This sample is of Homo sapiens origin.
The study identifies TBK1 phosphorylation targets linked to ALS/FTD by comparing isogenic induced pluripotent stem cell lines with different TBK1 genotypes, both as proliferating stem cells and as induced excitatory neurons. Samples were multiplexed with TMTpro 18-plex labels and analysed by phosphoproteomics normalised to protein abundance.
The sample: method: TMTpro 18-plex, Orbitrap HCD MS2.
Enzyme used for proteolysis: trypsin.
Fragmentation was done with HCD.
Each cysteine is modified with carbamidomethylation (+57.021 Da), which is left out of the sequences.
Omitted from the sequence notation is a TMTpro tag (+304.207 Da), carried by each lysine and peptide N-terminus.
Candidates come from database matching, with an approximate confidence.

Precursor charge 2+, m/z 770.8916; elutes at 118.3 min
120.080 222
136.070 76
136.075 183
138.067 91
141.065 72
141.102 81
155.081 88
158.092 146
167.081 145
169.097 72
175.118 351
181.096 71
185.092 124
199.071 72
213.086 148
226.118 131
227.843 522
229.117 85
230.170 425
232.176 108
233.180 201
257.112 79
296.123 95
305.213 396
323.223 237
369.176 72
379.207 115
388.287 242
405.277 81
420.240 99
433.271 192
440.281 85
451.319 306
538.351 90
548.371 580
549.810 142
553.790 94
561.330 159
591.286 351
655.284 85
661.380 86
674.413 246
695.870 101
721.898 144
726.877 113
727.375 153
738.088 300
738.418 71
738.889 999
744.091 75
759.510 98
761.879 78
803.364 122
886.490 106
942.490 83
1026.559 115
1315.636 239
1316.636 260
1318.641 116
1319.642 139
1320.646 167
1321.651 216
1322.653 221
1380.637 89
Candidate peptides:
1. QQLPDM[+15.9949]EFGR (99%)
Theoretical neutral mass: 1539.7676 Da | Precursor mass error: +0.7 ppm | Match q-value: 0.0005 | From protein: Peptidylprolyl isomerase domain and WD repeat-containing protein 1 (PPWD1, Q96BP3) | Organism: Homo sapiens | Precursor neutral mass: 1539.769 Da
Matched peaks: Imm-F 120.080; y1-NH3 158.092; y1 175.118; tag ion 305.213; y3 379.207; a1 405.277; b1 433.271; b2 561.330; y5-CH4SO 591.286; y5 655.284; b3 674.413; precursor-CH4SO++ 738.889; precursor-H2O++ 761.879; y7-CH4SO 803.364; b5 886.490